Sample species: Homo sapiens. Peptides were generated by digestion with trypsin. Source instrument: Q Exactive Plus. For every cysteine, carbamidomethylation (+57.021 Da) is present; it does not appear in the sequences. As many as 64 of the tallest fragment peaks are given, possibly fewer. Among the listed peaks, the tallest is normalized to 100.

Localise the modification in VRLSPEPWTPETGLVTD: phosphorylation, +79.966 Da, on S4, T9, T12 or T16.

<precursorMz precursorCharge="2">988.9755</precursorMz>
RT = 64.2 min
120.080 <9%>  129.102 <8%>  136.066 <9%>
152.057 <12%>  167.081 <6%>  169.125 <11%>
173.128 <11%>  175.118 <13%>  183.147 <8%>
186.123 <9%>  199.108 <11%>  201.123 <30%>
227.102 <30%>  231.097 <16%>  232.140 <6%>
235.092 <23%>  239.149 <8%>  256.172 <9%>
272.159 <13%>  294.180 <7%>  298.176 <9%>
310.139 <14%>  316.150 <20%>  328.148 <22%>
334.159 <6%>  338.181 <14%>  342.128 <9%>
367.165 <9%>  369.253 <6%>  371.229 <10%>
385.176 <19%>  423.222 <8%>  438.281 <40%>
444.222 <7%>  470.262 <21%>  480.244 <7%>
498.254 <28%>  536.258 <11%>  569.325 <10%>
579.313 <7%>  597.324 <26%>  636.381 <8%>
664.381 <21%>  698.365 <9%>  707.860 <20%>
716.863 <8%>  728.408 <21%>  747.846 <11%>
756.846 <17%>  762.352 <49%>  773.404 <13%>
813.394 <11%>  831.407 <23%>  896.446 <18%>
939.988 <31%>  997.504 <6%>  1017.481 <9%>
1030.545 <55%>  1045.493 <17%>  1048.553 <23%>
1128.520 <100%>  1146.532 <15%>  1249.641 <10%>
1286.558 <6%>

For b4 at 536.258, b6 at 762.352 and b8 at 1045.493, S4 gives a match and placement on T9 gives none. The ion evidence from b6 at 762.352, y8 at 831.407 and b8 at 1045.493 matches a modified S4 and not a modification on T12. For y2 at 235.092, b6 at 762.352 and y8 at 831.407, S4 gives a match and placement on T16 gives none. The location is S4: VRLS[+79.9663]PEPWTPETGLVTD.

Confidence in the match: 99%
What each peak is: 235.09 y2 | 334.16 y3 | 831.41 y8 | 536.26 b4 | 762.35 b6 | 1045.49 b8 | 1146.53 b9 | 316.15 y3-18 | 813.39 y8-18 | 239.15 b2-17 | 438.28 b4-98 | 664.38 b6-98 | 1048.55 b9-98 | 1128.52 b9-18 | 716.86 b13-98^2+ | 756.85 b13-18^2+ | 773.40 b14-98^2+ | 939.99 parent-98^2+ | 173.13 int. VT-28 | 199.11 int. TP | 201.12 int. VT | 227.10 int. PE | 231.10 int. ET | 272.16 int. TGL | 310.14 int. TPE-18 | 328.15 int. TPE | 371.23 int. TGLV | 498.25 int. PETGL | 597.32 int. PETGLV